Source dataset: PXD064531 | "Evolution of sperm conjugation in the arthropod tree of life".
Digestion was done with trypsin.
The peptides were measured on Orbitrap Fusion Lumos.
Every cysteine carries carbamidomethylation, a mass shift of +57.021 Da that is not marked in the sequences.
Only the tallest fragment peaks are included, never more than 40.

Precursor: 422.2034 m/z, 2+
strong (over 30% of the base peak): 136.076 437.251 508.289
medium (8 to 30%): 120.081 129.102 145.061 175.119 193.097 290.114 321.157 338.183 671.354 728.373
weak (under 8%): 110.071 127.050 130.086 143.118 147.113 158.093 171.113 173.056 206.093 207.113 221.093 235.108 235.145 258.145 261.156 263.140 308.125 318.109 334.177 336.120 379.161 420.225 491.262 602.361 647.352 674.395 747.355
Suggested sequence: N[Deamidated]GYAVYR 99%
Modifications: deamidation on N1
Elemental formula: C38H54N10O12
Calculated mass: 842.3923 Da
Precursor error: -0.0 ppm
Bonds covered: 6 of 6
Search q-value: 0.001
Protein match: DM10 domain-containing protein (g.18644, A0A1B6FPJ2)
Protein positions: 30-36
Residues whose order the peaks leave open: none
Annotated peaks: 136.076 -> imm(Y) | 143.118 -> int AV-CO | 145.061 -> a(2) | 158.093 -> y(1)-NH3 | 171.113 -> int AV | 173.056 -> b(2) | 175.119 -> y(1) | 193.097 -> int GY-CO | 207.113 -> int YA-CO | 221.093 -> int GY | 235.108 -> int YA | 235.145 -> int VY-CO | 263.140 -> int VY | 308.125 -> a(3) | 318.109 -> b(3)-H2O | 321.157 -> y(2)-NH3 | 334.177 -> int YAV | 336.120 -> b(3) | 338.183 -> y(2) | 420.225 -> y(3)-NH3 | 437.251 -> y(3) | 491.262 -> y(4)-NH3 | 508.289 -> y(4) | 671.354 -> y(5) | 728.373 -> y(6)